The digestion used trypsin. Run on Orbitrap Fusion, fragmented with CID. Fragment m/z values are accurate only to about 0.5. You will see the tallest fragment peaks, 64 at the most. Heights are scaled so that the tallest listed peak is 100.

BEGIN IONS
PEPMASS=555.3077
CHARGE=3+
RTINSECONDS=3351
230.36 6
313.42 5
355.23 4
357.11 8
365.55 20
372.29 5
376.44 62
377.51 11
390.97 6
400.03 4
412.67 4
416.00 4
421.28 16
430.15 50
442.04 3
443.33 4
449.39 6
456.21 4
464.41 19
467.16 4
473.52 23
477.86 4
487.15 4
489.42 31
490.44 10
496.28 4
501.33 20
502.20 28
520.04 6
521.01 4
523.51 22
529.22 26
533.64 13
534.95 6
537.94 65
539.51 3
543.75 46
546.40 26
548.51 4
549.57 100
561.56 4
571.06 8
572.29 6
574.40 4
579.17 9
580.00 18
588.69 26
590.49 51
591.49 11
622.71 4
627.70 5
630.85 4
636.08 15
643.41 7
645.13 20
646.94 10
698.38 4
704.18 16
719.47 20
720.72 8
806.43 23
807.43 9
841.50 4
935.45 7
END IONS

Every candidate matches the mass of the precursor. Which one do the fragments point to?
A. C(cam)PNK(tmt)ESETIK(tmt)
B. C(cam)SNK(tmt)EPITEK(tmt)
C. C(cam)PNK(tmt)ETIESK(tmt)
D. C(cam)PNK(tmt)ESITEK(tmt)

A: C(cam)PNK(tmt)ESETIK(tmt).

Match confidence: 99%
Assignments:
mz,ion
376.44,y1
489.42,y2
590.49,y3
719.47,y4
806.43,y5
646.94,y7^2
704.18,y8^2
502.20,y9^3
372.29,b3
365.55,b4^2
430.15,b5^2
473.52,b6^2
537.94,b7^2
588.69,b8^2
645.13,b9^2
355.23,b3-NH3
841.50,b5-NH3
464.41,b6-H2O^2
636.08,b9-H2O^2
549.57,precursor-H2O^3
377.51,y1 iso1
490.44,y2 iso1
591.49,y3 iso1
807.43,y5 iso1